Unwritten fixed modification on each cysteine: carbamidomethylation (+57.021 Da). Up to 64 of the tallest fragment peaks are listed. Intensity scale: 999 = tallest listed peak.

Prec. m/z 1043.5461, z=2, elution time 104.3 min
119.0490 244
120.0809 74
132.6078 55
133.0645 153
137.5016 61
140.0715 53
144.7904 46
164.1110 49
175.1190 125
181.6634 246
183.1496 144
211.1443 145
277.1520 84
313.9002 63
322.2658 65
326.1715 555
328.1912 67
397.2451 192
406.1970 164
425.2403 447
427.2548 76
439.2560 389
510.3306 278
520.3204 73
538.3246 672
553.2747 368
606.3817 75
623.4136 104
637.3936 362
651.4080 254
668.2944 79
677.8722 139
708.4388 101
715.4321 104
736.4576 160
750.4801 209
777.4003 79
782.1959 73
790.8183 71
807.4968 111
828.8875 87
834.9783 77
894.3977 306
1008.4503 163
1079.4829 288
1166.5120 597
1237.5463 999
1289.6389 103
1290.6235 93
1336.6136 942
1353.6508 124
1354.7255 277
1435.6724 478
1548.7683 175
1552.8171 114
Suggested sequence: LPLDVLVVASANPEDYTNR
Probability correct: 98%
PTMs: none
Cleavages seen: 12 of 18
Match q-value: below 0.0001
From protein: Possible magnesium chelatase (Rv0958, P71552)
Organism: Mycobacterium tuberculosis
Fragment matches: 175.1190 y1, 183.1496 a2, 211.1443 b2, 326.1715 int. PLD, 425.2403 int. PLDV, 427.2548 int. DVLV, 439.2560 b4, 510.3306 a5, 538.3246 b5, 553.2747 y4, 623.4136 a6, 637.3936 int. PLDVLV, 651.4080 b6, 668.2944 y5, 750.4801 b7, 894.3977 y7, 1079.4829 y9, 1166.5120 y10, 1237.5463 y11, 1336.6136 y12, 1435.6724 y13, 1548.7683 y14

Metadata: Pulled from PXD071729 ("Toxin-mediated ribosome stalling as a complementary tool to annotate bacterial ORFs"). The biological source of the sample is Mycobacterium tuberculosis H37Rv. The peptides come from proteins digested with trypsin. The data come from Orbitrap Eclipse.